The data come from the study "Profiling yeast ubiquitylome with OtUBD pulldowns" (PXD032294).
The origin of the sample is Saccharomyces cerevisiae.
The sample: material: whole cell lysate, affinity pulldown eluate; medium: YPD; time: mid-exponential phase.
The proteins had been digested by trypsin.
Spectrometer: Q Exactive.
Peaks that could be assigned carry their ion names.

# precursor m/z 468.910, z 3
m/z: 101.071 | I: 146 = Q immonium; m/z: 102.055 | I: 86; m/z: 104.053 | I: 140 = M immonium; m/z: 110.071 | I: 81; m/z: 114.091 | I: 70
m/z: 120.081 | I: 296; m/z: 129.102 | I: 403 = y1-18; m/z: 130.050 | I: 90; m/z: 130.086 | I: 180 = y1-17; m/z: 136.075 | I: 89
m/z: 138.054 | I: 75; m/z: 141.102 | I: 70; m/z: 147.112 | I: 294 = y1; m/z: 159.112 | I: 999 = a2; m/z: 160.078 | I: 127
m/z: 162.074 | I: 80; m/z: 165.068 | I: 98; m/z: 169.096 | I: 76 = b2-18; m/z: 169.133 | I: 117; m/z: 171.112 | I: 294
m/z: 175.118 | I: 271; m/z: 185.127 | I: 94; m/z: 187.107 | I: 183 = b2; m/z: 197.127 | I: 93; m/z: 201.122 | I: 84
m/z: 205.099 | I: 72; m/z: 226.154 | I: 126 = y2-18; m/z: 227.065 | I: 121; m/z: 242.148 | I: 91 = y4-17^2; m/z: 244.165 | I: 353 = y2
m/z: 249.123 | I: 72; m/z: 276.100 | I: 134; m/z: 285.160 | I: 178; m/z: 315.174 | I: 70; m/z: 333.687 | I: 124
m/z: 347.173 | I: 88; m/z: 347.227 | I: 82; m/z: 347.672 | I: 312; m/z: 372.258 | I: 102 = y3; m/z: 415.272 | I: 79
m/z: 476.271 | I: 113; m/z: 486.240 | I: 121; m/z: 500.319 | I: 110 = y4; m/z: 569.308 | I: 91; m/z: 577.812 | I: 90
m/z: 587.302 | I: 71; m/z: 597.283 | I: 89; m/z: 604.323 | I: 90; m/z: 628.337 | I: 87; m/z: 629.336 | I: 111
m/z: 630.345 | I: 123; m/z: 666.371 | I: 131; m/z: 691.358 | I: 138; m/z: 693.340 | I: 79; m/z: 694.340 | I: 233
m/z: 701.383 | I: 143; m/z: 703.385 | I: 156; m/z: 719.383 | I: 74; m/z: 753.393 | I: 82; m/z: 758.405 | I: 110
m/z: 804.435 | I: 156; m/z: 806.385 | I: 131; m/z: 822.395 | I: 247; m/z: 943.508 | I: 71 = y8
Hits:
- SVM[Oxidation]QTDNLQKPK: 0.99
Calculated mass: 1403.7079 Da; Explained intensity: 35%; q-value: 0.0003; From protein: Mitochondrial glycine transporter YMC1 (YMC1, P32331); Residues: 245-256; Organism: Saccharomyces cerevisiae; Residues the ladder does not order: S1-V2, M3-Q4, T5-L8